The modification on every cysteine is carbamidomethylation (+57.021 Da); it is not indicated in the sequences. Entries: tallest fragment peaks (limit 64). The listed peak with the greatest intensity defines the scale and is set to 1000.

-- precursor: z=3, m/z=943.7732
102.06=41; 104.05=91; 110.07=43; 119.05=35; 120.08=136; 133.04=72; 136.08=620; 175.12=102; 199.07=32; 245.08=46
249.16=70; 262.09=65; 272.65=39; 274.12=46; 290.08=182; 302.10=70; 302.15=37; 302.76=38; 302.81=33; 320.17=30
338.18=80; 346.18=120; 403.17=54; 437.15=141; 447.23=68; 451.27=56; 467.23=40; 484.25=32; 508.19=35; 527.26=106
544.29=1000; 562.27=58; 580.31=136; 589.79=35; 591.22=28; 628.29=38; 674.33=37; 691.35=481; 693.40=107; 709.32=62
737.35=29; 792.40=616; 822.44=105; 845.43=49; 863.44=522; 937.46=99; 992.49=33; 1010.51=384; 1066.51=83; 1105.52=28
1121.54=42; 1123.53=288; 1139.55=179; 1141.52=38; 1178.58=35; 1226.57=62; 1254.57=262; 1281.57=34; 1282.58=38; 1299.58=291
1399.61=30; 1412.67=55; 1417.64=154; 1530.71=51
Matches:
1. LSHLELEDEGMYICEFATFPTGNR (0.99)
Modifications: only the fixed ones
Elemental formula: C124H185N31O41S2
Mass error: +6.8 ppm
Intensity explained: 93%
Backbone bonds with an ion: 20 of 23
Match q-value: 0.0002
Neutral mass: 2828.298 Da
Order taken from the database: L1-H3, G22-N23
Explained peaks: 102.06 [Imm-E] | 104.05 [Imm-M] | 110.07 [Imm-H] | 120.08 [Imm-F] | 133.04 [Imm-C(cam)] | 136.08 [Imm-Y] | 175.12 [y(1)+] | 245.08 [internal-ED] | 262.09 [internal-CE-CO] | 272.65 [y(5)++] | 274.12 [internal-IC] | 290.08 [internal-CE] | 302.10 [internal-DEG] | 338.18 [b(3)+] | 346.18 [y(3)+] | 403.17 [internal-ICE] | 437.15 [internal-CEF] | 447.23 [y(4)+] | 451.27 [b(4)+] | 467.23 [internal-SHLE] | 508.19 [internal-CEFA] | 527.26 [y(5)-NH3+] | 544.29 [y(5)+] | 562.27 [b(10)++] | 580.31 [b(5)+] | 674.33 [y(6)-NH3+] | 691.35 [y(6)+] | 693.40 [b(6)+] | 709.32 [b(12)++] | 792.40 [y(7)+] | 822.44 [b(7)+] | 845.43 [y(8)-H2O+] | 863.44 [y(8)+] | 937.46 [b(8)+] | 992.49 [y(9)-H2O+] | 1010.51 [y(9)+] | 1066.51 [b(9)+] | 1105.52 [b(10)-H2O+] | 1121.54 [y(10)-H2O+] | 1123.53 [b(10)+] | 1139.55 [y(10)+] | 1226.57 [a(11)+] | 1254.57 [b(11)+] | 1281.57 [y(11)-H2O+] | 1282.58 [y(11)-H2O+ isotope] | 1299.58 [y(11)+] | 1412.67 [y(12)+] | 1417.64 [b(12)+] | 1530.71 [b(13)+]

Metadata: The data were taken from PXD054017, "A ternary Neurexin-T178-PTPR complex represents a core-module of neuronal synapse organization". Species in the dataset: Mus musculus and Rattus norvegicus. Peptides were generated by digestion with trypsin. Spectra were acquired by HCD fragmentation.